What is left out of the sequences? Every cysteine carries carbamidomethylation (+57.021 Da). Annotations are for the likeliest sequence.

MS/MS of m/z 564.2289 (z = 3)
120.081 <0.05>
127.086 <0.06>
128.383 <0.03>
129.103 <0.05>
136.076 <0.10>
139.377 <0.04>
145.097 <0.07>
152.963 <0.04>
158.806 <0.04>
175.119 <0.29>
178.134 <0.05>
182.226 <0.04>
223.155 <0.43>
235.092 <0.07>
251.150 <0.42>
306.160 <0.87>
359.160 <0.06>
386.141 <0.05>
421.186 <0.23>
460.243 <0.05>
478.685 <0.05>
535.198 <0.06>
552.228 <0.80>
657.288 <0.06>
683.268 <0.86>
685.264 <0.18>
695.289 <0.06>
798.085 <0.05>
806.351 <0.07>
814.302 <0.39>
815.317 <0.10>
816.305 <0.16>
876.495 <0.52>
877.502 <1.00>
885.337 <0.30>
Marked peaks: 175.119 -> y1 +R; 306.160 -> y2 +M; 421.186 -> y3 +D; 552.228 -> y4 +M; 683.268 -> y5 +M; 814.302 -> y6 +M; 535.198 -> y4-NH3; 657.288 -> b7-H2O; 145.097 -> a2
Ranking:
* ATTEQSGMAMMMDMR, 0.99
Modifications: none | Formula: C64H111N19O24S5 | Calculated mass: 1689.6653 Da | Error: -0.2 ppm | Share of listed intensity explained: 47% | Taxon: Trichoplusia ni | Stretches of unproven order: A1-A9

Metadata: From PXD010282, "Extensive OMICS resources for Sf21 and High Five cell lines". Species in the dataset: Spodoptera frugiperda and Trichoplusia ni. The sample: strain: High Five; material: cells; extract: tryptic peptides, high pH reversed-phase prefractionated; method: MaxQuant Andromeda peak list, HCD FTMS. Digestion: trypsin. Charge deconvolution was applied to those fragments whose charge was readable.